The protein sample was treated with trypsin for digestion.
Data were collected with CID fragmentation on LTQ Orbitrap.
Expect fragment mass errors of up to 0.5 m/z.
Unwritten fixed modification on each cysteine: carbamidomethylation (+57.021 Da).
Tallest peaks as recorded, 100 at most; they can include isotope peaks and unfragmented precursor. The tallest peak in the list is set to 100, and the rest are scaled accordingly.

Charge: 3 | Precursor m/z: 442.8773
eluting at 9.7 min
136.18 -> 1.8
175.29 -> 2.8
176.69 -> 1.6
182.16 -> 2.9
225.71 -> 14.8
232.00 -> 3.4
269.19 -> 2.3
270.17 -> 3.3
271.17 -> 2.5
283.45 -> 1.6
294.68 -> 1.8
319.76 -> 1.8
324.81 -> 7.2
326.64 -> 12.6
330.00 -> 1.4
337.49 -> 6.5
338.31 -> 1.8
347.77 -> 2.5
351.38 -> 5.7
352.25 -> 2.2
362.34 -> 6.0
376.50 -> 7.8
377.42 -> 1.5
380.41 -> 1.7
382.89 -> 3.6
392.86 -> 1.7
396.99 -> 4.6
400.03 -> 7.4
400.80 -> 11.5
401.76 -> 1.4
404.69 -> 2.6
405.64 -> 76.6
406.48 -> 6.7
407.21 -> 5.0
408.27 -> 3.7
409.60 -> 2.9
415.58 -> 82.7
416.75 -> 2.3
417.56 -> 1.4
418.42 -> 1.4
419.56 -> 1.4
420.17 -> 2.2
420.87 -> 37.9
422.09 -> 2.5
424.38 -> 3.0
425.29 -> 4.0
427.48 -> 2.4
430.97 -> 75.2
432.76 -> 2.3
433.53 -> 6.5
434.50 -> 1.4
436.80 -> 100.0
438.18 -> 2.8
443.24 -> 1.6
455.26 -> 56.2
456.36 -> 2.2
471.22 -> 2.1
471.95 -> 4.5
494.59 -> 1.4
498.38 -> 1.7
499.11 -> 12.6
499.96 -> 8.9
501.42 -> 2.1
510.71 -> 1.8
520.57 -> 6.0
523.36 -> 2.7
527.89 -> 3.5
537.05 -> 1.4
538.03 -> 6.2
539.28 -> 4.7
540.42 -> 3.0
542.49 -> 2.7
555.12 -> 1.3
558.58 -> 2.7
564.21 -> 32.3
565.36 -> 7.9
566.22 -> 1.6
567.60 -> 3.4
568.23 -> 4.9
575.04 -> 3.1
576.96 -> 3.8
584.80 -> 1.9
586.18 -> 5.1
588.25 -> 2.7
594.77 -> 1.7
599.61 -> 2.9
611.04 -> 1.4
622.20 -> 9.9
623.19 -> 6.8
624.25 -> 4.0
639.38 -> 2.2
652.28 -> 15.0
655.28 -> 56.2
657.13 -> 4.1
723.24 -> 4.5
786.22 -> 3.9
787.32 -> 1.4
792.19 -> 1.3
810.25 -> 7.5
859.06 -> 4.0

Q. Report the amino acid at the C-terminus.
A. Residue: arginine (R).

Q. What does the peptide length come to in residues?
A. It has 12 residues.

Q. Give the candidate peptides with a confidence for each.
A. QASMVSASDM(ox)KR
Conf.: near certain, 99%
Alternative assignments: nothing close

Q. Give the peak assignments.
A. 225.71 [y3^2], 326.64 [y5^2], 405.64 [y7^2], 436.80 [precursor-18^3], 455.26 [y8^2], 499.11 [b5-18], 564.21 [y10^2], 652.28 [y5], 723.24 [y6]

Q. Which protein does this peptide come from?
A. Large ribosomal subunit protein bL35 (rpmI, A0A2T5IR04), residues 46 to 57.

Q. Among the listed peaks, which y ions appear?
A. y3, y5, y6, y7, y8 and y10.